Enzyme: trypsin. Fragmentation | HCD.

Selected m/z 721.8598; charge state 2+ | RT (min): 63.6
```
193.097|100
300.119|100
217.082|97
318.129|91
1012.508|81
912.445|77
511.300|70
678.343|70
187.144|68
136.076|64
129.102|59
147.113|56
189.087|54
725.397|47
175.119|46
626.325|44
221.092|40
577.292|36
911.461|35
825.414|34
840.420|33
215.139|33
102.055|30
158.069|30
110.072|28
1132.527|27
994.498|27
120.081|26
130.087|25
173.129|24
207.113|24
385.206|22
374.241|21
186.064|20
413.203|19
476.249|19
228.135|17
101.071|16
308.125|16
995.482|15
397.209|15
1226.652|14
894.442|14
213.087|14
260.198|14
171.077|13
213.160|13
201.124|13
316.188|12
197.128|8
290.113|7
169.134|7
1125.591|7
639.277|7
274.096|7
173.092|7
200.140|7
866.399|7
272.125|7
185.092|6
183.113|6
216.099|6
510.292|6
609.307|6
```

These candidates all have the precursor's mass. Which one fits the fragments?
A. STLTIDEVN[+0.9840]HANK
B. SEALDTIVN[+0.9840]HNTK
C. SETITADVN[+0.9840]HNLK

The answer is C.

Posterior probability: 0.99
Interpreted peaks: E immonium (102.055), H immonium (110.072), y(1)-H2O (129.102), y(1)-NH3 (130.087), y(1) (147.113), TA internal (173.092), TI-CO internal (187.144), a(2) (189.087), TI-H2O internal (197.128), NL-CO internal (200.140), TI internal (215.139), b(2) (217.082), NL internal (228.135), y(2) (260.198), b(3)-H2O (300.119), TIT internal (316.188), b(3) (318.129), y(3) (374.241), b(4)-H2O (413.203), y(4) (511.300), y(5)-NH3 (609.307), y(5) (626.325), y(12)++ (678.343), y(6) (725.397), y(7) (840.420), y(8)-NH3 (894.442), y(8) (911.461), y(9)-H2O (994.498), y(9)-NH3 (995.482), y(9) (1012.508), y(10) (1125.591), y(11) (1226.652)